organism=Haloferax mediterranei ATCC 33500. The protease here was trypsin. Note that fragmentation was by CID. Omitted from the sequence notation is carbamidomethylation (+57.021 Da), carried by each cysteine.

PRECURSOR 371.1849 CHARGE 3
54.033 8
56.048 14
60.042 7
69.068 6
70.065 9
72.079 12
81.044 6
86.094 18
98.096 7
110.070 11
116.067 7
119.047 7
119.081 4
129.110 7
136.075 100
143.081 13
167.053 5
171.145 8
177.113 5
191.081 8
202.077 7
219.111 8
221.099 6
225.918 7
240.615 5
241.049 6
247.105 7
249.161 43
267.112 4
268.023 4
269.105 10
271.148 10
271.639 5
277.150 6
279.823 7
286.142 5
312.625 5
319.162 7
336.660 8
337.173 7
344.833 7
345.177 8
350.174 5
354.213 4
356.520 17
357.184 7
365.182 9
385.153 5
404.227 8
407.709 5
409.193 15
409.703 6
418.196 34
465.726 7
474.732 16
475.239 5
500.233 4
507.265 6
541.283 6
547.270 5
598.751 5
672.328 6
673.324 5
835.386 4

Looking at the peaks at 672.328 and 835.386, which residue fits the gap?
Here the gap is 163.058, a match for tyrosine (Y) with its residue mass of 163.063.

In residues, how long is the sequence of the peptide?
Length: 8 residues.

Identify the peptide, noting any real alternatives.
YIYMHTQR
Posterior probability: 95%
Runners-up: -

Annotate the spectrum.
404.227: y3 +TQR
541.283: y4 +H
271.148: y4(2+)
672.328: y5 +M
336.660: y5(2+)
835.386: y6 +Y
418.196: y6(2+)
474.732: y7(2+) +I
277.150: b2 +YI
409.193: y6-H2O(2+)
465.726: y7-H2O(2+)
249.161: a2
365.182: parent-H2O(3+)
269.105: int. MH
86.094: imm(L/I)
110.070: imm(H)
136.075: imm(Y)

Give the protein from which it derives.
ABC transporter substrate-binding protein (BM92_18060, A0A059TYS0), residues 322 to 329 (shared; other genes: 1).

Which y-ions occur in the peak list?
y3, y4, y5, y6 and y7.